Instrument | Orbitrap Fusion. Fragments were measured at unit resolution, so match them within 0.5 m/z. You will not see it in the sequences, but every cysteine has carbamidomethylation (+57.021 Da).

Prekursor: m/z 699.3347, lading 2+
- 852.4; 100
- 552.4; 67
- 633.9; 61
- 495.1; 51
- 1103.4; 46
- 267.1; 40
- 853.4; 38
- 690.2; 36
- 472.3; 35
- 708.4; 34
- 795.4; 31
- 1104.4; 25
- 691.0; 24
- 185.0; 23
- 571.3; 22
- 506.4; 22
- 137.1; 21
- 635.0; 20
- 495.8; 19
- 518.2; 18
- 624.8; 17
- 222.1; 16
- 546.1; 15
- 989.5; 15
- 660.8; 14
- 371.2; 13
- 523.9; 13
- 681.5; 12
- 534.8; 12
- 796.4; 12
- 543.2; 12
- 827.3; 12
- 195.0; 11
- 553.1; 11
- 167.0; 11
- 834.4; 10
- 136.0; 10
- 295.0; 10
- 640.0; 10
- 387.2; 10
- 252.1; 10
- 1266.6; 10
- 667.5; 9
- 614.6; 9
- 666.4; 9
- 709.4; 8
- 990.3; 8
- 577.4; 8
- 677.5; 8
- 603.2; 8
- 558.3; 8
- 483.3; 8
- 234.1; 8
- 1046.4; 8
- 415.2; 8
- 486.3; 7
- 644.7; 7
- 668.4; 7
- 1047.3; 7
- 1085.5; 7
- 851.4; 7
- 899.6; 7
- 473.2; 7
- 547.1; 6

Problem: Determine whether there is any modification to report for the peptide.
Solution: Yes, specifically a heavy SILAC label on R13.

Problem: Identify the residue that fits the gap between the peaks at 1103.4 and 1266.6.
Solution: Delta = 163.2; match: tyrosine (Y) (residue mass 163.1).

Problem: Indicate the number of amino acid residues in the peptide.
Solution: 13 residues in total.

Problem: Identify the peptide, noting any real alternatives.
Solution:
#1 MYGGHGSHVTSVR[Label:13C(6)15N(4)] 0.99

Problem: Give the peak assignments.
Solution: 852.4 -> y8+; 552.4 -> y11++; 633.9 -> y12++; 495.1 -> y9++; 1103.4 -> y11+; 267.1 -> a2+; 853.4 -> y8+ isotope; 472.3 -> y4+; 708.4 -> y6+; 795.4 -> y7+; 1104.4 -> y11+ isotope; 185.0 -> y1+; 571.3 -> y5+; 518.2 -> a5+; 624.8 -> y12-H2O++; 546.1 -> b5+; 989.5 -> y9+; 371.2 -> y3+; 523.9 -> y10++; 796.4 -> y7+ isotope; 543.2 -> y11-H2O++; 827.3 -> b8+; 167.0 -> y1-H2O+; 834.4 -> y8-H2O+; 136.0 -> imm. Y; 295.0 -> b2+; 1266.6 -> y12+; 709.4 -> y6+ isotope; 990.3 -> y9+ isotope; 603.2 -> b6+; 1046.4 -> y10+; 486.3 -> y9-H2O++; 1085.5 -> y11-H2O+; 473.2 -> y4+ isotope; 547.1 -> b5+ isotope

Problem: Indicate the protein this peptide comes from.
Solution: Echinoderm microtubule-associated protein-like 3 (EML3, Q32P44), residues 834 to 846.

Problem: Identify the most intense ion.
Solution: The peak at m/z 852.4 is the ion y8+, which here means the last 8 residues (GSHVTSVR), charge 1+.

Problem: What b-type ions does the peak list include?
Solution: b2, b5, b6 and b8.

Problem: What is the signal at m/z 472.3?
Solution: What appears at m/z 472.3 is y4+, namely the last 4 residues (TSVR), charge 1+.